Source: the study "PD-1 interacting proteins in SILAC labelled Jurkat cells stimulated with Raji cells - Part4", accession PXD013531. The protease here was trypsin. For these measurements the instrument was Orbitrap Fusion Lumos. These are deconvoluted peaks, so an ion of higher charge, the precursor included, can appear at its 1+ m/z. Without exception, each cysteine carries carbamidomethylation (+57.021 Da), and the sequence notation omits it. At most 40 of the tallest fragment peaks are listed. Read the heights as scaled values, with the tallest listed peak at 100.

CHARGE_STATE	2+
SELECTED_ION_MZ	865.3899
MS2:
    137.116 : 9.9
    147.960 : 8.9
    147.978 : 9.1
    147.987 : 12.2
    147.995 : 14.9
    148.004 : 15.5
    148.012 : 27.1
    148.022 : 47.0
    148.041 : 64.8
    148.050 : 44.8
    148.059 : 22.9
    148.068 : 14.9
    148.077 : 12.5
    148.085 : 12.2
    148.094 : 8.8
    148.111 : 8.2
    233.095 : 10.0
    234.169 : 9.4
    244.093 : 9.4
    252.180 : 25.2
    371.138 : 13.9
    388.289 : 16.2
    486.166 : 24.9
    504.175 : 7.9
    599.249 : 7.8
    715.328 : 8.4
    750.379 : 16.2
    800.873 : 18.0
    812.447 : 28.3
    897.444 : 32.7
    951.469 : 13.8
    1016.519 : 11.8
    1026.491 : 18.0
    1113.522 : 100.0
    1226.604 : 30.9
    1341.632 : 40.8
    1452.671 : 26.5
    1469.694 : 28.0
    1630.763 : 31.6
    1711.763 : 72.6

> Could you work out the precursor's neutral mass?
M = (m/z − 1.00728) × 2 = 1728.765 Da.

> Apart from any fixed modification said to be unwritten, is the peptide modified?
Reportable modification: yes; a heavy SILAC label on K12 and a heavy SILAC label on K14.

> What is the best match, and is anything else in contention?
EMQDLSEFCSDK[Label:13C(6)15N(2)]PK[Label:13C(6)15N(2)] (0.99)

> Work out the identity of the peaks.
[(137.116, "y1-H2O"), (233.095, "a2"), (234.169, "y2-H2O"), (244.093, "int. QD"), (252.180, "y2"), (371.138, "b3-H2O"), (388.289, "y3"), (486.166, "b4-H2O"), (504.175, "b4"), (599.249, "b5-H2O"), (750.379, "y6"), (800.873, "y13²⁺"), (897.444, "y7"), (1026.491, "y8"), (1113.522, "y9"), (1226.604, "y10"), (1341.632, "y11"), (1452.671, "y12-NH3"), (1469.694, "y12")]

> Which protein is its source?
PAT complex subunit CCDC47 (CCDC47, Q96A33), residues 275 to 288.

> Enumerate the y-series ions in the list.
y2, y3, y6, y7, y8, y9, y10, y11, y12 and y13.